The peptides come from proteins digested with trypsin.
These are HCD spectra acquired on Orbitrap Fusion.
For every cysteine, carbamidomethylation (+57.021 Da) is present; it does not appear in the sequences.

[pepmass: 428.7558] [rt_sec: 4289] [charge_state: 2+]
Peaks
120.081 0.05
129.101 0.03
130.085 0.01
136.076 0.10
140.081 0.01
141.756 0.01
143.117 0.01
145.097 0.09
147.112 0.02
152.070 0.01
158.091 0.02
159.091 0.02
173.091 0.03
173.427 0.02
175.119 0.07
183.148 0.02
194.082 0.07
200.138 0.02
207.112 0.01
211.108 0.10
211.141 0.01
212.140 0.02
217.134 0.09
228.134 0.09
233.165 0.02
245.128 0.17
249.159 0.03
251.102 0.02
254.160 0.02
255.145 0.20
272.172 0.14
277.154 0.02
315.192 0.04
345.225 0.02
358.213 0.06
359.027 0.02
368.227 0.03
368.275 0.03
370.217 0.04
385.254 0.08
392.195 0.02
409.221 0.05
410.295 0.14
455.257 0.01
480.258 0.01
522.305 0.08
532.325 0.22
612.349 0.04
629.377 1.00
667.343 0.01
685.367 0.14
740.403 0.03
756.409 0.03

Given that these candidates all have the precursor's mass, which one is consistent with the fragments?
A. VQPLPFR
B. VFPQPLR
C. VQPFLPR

Selected: C, VQPFLPR. Matched b and y ions stand at 5 for A, 2 for B and 7 for C.

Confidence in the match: secure, 99%
Assignments:
* 629.377 = y5
* 532.325 = y4
* 255.145 = y2-NH3
* 245.128 = PF internal
* 272.172 = y2
* 211.108 = b2-NH3
* 228.134 = b2
* 217.134 = PF-CO internal
* 385.254 = y3
* 175.119 = y1
* 358.213 = PFL internal
* 120.081 = imm(F)
* 612.349 = y5-NH3
* 315.192 = y5++
* 368.227 = y3-NH3
* 740.403 = y6-NH3
* 158.091 = y1-NH3
* 254.160 = y2-H2O
* 200.138 = a2